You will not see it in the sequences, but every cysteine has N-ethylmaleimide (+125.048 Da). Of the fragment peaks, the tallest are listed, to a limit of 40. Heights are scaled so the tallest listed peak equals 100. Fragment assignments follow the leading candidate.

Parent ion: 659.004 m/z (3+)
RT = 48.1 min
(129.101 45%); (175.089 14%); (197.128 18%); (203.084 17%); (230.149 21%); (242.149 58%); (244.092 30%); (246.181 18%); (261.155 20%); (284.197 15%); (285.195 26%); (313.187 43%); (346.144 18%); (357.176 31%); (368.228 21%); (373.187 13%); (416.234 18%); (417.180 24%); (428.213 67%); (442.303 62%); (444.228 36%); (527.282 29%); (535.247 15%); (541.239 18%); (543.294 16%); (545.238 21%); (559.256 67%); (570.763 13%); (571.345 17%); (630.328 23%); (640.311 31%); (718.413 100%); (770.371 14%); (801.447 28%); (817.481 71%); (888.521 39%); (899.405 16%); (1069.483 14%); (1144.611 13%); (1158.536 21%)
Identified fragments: 246.181 y2, 442.303 y4, 571.345 y5, 718.413 y6, 817.481 y7, 888.521 y8, 230.149 b2, 770.371 b7, 899.405 b8, 1158.536 b11, 129.101 y1-H2O, 1069.483 b10-H2O, 535.247 b10-H2O^2, 570.763 b11-H2O^2
Match: TKPQGEEESTAVFEPVVK, probability 99%
PTMs: none | Monoisotopic mass: 1973.9946 Da | Intensity explained: 39% | Bond coverage: 9 of 17 | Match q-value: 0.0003 | Precursor neutral mass: 1973.990 Da | Order not shown by the fragments: T1-K2, P3-E7, S9-T10, P15-V16, V17-K18

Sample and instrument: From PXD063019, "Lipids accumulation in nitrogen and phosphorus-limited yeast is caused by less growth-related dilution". Species in the dataset: Yarrowia lipolytica and Rhodotorula toruloides. Sample details: strain: IFO0880; material: cells; method: label-free data-dependent acquisition, Orbitrap Fusion Lumos. The enzyme used for digestion was trypsin. Peptide fragmentation: HCD.